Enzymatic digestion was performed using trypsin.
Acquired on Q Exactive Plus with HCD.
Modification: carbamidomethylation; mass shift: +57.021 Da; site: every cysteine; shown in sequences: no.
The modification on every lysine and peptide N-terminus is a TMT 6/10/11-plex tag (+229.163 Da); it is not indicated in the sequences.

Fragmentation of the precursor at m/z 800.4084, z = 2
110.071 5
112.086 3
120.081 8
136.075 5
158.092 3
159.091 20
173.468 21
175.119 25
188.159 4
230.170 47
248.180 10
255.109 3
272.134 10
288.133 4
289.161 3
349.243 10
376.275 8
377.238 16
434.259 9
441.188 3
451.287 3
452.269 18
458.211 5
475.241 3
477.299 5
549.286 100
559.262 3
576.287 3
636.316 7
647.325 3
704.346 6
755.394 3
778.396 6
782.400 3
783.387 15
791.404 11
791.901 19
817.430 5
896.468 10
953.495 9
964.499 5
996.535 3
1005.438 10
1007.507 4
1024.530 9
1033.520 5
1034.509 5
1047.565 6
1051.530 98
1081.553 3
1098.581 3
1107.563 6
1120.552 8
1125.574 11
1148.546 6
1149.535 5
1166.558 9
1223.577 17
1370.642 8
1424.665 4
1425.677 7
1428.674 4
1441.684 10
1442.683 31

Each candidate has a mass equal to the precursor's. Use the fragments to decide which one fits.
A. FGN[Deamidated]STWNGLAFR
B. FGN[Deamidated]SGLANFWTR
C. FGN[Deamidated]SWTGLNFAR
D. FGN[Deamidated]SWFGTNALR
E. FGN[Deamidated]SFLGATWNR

The answer is FGN[Deamidated]SFLGATWNR, option E.

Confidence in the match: 99%
Explained peaks:
y(1) 175.119
y(2) 289.161
y(3) 475.241
y(4) 576.287
y(5) 647.325
y(6) 704.346
y(7) 817.430
y(8) 964.499
y(9) 1051.530
y(10) 1166.558
y(11) 1223.577
b(1) 377.238
b(2) 434.259
b(3) 549.286
b(4) 636.316
b(5) 783.387
b(6) 896.468
b(7) 953.495
b(8) 1024.530
b(9) 1125.574
y(1)-NH3 158.092
y(2)-NH3 272.134
y(3)-NH3 458.211
y(4)-NH3 559.262
y(9)-H2O 1033.520
y(9)-NH3 1034.509
y(10)-H2O 1148.546
y(10)-NH3 1149.535
b(8)-NH3 1007.507
b(9)-H2O 1107.563
a(1) 349.243
a(5) 755.394
a(8) 996.535
precursor-H2O²⁺ 791.404
precursor-NH3²⁺ 791.901
TW internal 288.133
imm. R-NH3 112.086
imm. F 120.081
imm. W 159.091
cleaved tag 230.170